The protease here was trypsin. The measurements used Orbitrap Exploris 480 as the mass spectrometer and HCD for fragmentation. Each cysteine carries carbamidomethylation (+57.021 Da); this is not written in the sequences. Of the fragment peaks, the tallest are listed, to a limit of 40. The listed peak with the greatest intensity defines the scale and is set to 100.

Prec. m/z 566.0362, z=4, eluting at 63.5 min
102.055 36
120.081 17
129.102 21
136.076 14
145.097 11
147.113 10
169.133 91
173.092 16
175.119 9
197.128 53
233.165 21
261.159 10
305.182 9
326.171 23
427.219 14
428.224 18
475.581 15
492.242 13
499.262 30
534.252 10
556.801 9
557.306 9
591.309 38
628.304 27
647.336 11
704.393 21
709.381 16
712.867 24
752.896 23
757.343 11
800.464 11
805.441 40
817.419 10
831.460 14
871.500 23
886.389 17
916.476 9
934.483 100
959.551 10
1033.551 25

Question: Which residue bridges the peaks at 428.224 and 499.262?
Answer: With a residue mass of 71.037, alanine (A) matches the gap of 71.038.

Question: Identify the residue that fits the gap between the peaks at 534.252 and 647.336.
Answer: The interval measures 113.084 and matches leucine or isoleucine (L/I), residue mass 113.084.

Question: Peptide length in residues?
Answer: It has 21 residues.

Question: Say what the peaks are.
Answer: 102.055 immonium E; 499.262 b5; 628.304 b6; 752.896 y14++; 129.102 y1-H2O; 428.224 b4; 709.381 y13++; 831.460 y8; 647.336 y6; 757.343 b7; 959.551 y9; 817.419 y15++; 147.113 y1; 534.252 y5; 305.182 y3

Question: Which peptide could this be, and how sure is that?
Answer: AREAAEESSEEIKALLNDGTK [firm]

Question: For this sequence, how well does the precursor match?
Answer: Computed m/z 566.0368, giving -1.1 ppm error.

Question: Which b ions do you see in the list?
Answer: b4, b5, b6 and b7.

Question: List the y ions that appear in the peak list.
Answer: y1, y3, y5, y6, y8, y9, y13, y14 and y15.